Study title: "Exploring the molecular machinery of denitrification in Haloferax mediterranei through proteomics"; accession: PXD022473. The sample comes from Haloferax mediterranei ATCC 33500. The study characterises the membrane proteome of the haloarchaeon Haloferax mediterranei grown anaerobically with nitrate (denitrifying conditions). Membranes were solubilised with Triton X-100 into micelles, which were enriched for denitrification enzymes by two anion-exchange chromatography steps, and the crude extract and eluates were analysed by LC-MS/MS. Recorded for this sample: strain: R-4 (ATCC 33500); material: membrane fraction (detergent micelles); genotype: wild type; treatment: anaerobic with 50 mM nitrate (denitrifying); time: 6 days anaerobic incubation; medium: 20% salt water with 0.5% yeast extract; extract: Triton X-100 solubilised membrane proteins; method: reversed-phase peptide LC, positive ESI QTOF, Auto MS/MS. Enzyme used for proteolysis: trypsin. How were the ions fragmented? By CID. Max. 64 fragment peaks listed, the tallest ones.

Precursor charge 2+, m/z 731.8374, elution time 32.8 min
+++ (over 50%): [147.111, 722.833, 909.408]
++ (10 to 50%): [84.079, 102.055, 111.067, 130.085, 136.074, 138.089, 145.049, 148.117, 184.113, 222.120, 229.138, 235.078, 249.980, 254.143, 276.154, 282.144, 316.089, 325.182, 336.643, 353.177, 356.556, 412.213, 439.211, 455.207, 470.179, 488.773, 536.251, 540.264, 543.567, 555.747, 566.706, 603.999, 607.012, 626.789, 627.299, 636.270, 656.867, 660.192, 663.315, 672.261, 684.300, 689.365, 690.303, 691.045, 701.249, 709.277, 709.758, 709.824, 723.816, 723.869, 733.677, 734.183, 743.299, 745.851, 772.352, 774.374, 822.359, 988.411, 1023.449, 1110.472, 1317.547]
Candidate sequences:
1) [Gln->pyro-Glu]-QVAASNHMTTYEK	very strong
Modified residues: cyclisation to pyroglutamate on the N-terminus | Formula: C62H95N17O22S | Calculated mass: 1461.6558 Da | Mass error: +3.0 ppm | Intensity explained: 44% | From protein: Lipoprotein (HFX_1766, I3R5G1) | Species: Haloferax mediterranei | Measured neutral mass: 1461.660 Da
Marked peaks:
y1: 147.111
y2: 276.154
y3: 439.211
y4: 540.264
y6: 772.352
y7: 909.408
y7++: 455.207
y8: 1023.449
y9: 1110.472
y9++: 555.747
y11++: 626.789
b3: 282.144
b4: 353.177
b8: 822.359
y1-NH3: 130.085
b6-H2O: 536.251
prec-H2O++: 722.833
internal SNHM: 470.179
immonium K-NH3: 84.079
immonium E: 102.055
immonium Y: 136.074